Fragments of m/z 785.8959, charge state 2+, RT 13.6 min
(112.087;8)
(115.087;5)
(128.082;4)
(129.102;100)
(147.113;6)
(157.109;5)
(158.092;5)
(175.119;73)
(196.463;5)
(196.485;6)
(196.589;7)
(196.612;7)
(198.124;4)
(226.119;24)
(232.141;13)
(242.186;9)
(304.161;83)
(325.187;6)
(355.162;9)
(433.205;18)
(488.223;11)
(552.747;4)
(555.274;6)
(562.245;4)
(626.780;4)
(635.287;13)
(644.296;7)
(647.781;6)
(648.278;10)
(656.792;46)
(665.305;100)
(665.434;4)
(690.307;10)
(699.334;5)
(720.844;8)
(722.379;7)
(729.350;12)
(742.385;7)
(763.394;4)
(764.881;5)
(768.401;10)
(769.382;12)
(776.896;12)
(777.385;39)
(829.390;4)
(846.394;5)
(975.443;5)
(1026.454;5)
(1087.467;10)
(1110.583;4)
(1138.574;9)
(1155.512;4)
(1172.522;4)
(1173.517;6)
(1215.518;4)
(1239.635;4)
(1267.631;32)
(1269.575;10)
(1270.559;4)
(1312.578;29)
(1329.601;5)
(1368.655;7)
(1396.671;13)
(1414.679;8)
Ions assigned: {"112.09": "imm R-NH3", "157.11": "y1-H2O+", "158.09": "y1-NH3+", "175.12": "y1+", "198.12": "int PQ-CO", "226.12": "int PQ", "242.19": "b2+", "304.16": "y2+", "355.16": "int PQE", "433.21": "y3+", "488.22": "y7++", "552.75": "y8++", "562.25": "y4+", "656.79": "y10-NH3++", "665.31": "y10++", "690.31": "y5+", "720.84": "y11-NH3++", "729.35": "y11++", "776.90": "precursor-H2O++", "777.39": "precursor-NH3++", "829.39": "y6-NH3+", "846.39": "y6+", "975.44": "y7+", "1087.47": "y8-NH3+", "1110.58": "a9+", "1138.57": "b9+", "1215.52": "y9-NH3+", "1239.64": "a10+", "1267.63": "b10+", "1312.58": "y10-NH3+", "1329.60": "y10+", "1396.67": "b11+"}
Candidate peptides:
1) LKPQEERQEEER | 99%
Mass error: +1.6 ppm | Intensity explained: 67% | Cleavages seen: 10 of 11 | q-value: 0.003 | Precursor neutral mass: 1569.777 Da | Residues the ladder does not order: P3-Q4

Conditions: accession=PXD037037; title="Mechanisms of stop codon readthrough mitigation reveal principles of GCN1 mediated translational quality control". Species in the dataset: Caenorhabditis elegans and Homo sapiens. The proteins were cleaved with trypsin. Spectra from Q Exactive HF, fragmentation method HCD.